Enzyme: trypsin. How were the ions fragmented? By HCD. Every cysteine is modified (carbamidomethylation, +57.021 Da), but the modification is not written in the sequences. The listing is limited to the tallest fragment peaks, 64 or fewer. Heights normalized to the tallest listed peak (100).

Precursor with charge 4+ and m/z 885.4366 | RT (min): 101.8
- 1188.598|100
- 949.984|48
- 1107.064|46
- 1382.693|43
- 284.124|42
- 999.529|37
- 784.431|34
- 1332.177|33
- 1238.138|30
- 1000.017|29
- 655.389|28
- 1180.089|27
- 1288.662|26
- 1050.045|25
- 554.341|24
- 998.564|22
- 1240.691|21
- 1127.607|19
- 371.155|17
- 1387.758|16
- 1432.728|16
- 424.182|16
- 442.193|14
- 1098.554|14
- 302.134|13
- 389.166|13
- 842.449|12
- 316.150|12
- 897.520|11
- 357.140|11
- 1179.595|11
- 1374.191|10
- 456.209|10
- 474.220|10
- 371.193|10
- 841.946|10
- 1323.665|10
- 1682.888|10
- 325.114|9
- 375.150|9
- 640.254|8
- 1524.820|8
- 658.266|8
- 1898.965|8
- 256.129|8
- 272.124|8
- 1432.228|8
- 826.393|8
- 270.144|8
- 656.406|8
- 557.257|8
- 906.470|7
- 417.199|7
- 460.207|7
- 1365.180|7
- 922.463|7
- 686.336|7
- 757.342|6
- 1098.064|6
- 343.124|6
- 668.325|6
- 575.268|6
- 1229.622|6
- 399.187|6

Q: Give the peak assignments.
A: y5 = 554.341; y6 = 655.389; y7 = 784.431; y8 = 897.520; y9 = 998.564; y10 = 1127.607; y11 = 1240.691; y12 = 1387.758; y13 = 1524.820; y15 = 1682.888; y15^2 = 841.946; y16^2 = 906.470; y17 = 1898.965; y17^2 = 949.984; y19^2 = 1050.045; y20^2 = 1107.064; y21^2 = 1188.598; y22^2 = 1238.138; y23^2 = 1288.662; y24^2 = 1332.177; y25^2 = 1382.693; y26^2 = 1432.228; b3 = 302.134; b4 = 389.166; b5 = 460.207; y20-H2O^2 = 1098.064; y20-NH3^2 = 1098.554; y21-H2O^2 = 1179.595; y21-NH3^2 = 1180.089; y22-NH3^2 = 1229.622; y24-NH3^2 = 1323.665; y25-NH3^2 = 1374.191; b3-H2O = 284.124; b4-H2O = 371.155; b5-H2O = 442.193; b7-H2O = 658.266; b8-H2O = 757.342; int. SEV = 316.150; int. SASE = 375.150; int. SEVT = 417.199; y15^2 13C = 842.449; y26^2 13C = 1432.728

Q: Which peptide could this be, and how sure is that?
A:
1. DSVSASEVTSTVYNTVSEGTHFLETIETPRPGK [very strong, 99%]

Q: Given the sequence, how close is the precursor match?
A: The error is +1.7 ppm relative to the theoretical m/z of 885.4351.

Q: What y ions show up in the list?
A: y5, y6, y7, y8, y9, y10, y11, y12, y13, y15, y16, y17, y19, y20, y21, y22, y23, y24, y25 and y26.